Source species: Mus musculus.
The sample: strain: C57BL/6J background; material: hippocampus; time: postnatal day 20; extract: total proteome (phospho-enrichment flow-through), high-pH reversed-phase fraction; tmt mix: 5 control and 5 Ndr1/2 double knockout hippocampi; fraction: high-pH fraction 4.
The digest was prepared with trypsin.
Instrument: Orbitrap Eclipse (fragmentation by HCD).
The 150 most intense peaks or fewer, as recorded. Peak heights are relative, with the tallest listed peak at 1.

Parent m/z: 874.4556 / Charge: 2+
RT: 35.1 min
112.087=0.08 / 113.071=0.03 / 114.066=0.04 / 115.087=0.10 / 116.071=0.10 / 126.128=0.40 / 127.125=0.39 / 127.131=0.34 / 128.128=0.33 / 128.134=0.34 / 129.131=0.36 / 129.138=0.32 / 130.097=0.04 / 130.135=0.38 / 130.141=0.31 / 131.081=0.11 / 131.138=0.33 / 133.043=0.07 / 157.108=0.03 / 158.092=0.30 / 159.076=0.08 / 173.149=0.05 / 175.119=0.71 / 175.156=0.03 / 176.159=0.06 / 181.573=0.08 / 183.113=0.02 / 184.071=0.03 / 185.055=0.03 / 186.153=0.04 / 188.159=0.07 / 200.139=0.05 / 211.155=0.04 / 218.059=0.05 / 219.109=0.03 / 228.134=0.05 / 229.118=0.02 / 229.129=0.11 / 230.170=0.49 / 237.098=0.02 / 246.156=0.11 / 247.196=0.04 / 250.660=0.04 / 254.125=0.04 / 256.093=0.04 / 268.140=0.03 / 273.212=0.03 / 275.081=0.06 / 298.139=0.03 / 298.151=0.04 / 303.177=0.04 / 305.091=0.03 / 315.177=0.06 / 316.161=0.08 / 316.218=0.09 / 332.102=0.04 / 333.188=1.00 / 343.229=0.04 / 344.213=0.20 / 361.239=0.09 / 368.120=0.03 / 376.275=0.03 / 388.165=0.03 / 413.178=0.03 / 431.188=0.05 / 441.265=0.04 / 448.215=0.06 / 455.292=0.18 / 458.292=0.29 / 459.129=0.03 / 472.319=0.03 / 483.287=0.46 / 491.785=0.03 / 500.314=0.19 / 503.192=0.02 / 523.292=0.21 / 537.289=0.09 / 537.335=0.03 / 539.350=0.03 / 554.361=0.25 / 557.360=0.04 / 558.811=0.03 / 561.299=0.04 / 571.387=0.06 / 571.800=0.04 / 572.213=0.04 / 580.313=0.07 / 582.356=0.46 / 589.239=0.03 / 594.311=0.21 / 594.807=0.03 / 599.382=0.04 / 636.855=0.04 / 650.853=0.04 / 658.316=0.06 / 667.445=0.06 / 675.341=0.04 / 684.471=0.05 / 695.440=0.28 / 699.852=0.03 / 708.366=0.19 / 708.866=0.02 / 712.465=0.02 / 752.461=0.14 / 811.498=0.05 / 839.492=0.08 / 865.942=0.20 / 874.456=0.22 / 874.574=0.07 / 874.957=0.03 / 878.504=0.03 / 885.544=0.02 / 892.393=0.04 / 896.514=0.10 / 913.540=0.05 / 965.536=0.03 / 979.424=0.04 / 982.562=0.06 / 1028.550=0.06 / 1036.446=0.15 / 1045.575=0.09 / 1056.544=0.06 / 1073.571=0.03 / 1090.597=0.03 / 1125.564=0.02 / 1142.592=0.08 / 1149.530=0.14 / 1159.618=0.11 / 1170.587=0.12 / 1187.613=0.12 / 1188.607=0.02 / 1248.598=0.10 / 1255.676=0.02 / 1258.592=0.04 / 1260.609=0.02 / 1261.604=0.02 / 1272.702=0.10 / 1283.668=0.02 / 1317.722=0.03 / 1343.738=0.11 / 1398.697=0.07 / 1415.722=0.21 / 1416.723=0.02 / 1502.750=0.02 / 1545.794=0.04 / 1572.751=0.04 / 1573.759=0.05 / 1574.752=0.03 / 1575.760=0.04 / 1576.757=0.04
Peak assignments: y1 at 175.119, y2 at 246.156, y3 at 333.188, y4 at 448.215, y5 at 561.299, y6 at 675.341, y8 at 892.393, y9 at 979.424, y10 at 1036.446, y11 at 1149.530, y12 at 1248.598, b1 at 344.213, b2 at 500.314, b3 at 599.382, b4 at 712.465, b7 at 913.540, b8 at 1073.571, b8++ at 537.289, b9 at 1187.613, b9++ at 594.311, b10++ at 650.853, b11 at 1415.722, b11++ at 708.366, b12 at 1502.750, y1-H2O at 157.108, y1-NH3 at 158.092, y2-NH3 at 229.129, y3-H2O at 315.177, y3-NH3 at 316.161, y4-NH3 at 431.188, y6-NH3 at 658.316, b2-NH3 at 483.287, b3-NH3 at 582.356, b4-NH3 at 695.440, b5-NH3 at 752.461, b6-NH3 at 839.492, b7-NH3 at 896.514, b8-NH3 at 1056.544, b9-NH3 at 1170.587, b10-NH3 at 1283.668, b11-NH3 at 1398.697, b11-NH3++ at 699.852, a1 at 316.218, a2 at 472.319, a3 at 571.387, a4 at 684.471, a7 at 885.544, a8 at 1045.575, a9 at 1159.618, precursor-NH3++ at 865.942, precursor++ at 874.456, int. SA-CO at 131.081, int. SA at 159.076, int. NL-CO at 200.139, int. GC(cam) at 218.059, int. NL at 228.134, int. LD at 229.118, int. C(cam)N at 275.081, int. SGC(cam) at 305.091, int. GC(cam)N at 332.102, int. C(cam)NL at 388.165, int. C(cam)NLD at 503.192, Imm-R-NH3 at 112.087, Imm-C(cam) at 133.043, whole tag at 230.170, reporter ion at 126.128, reporter ion at 127.125, reporter ion at 127.131, reporter ion at 128.128, reporter ion at 128.134, reporter ion at 129.131, reporter ion at 129.138, reporter ion at 130.135, reporter ion at 130.141, reporter ion at 131.138, b11++ iso1 at 708.866, precursor++ iso1 at 874.957, b9 iso1 at 1188.607, b11 iso1 at 1416.723
Hits:
1. (tmt)-NRVIGSGC(cam)NLDSAR (confident)
Chemical formula: C67[13C]4H123N24[15N]O24S
Error: -1.8 ppm
Explained intensity: 76%
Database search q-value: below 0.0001
From protein: L-lactate dehydrogenase A chain (Ldha, P06151)
Residues: 156-169
Organism: Mus musculus
Residues whose order the peaks leave open: none